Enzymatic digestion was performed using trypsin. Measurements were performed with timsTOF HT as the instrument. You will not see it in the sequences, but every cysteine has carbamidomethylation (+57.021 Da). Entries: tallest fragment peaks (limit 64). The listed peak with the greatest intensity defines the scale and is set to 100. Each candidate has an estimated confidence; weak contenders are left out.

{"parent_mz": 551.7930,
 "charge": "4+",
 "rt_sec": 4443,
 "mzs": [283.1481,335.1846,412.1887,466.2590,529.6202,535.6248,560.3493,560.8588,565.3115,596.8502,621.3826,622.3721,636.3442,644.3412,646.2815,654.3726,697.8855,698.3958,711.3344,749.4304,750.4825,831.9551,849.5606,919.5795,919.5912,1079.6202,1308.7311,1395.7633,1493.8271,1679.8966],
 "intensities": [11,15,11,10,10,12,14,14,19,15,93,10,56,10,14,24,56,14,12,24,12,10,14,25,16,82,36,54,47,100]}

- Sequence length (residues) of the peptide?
  A total of 19 residues.

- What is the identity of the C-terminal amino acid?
  R (arginine).

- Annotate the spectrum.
    1679.8966 y15
  621.3826 y5
  1079.6202 y9
  697.8855 y12++
  1493.8271 y13
  919.5795 y8
  654.3726 y11++
  596.8502 y10++
  711.3344 b6
  412.1887 b3
  283.1481 a2

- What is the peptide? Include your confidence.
  YFTIGEVSDLCAVKPHVLR
Conf.: confident, 99%

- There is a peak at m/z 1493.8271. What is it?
  Peak m/z 1493.8271 -> y13: the last 13 residues (VSDLCAVKPHVLR), charge 1+.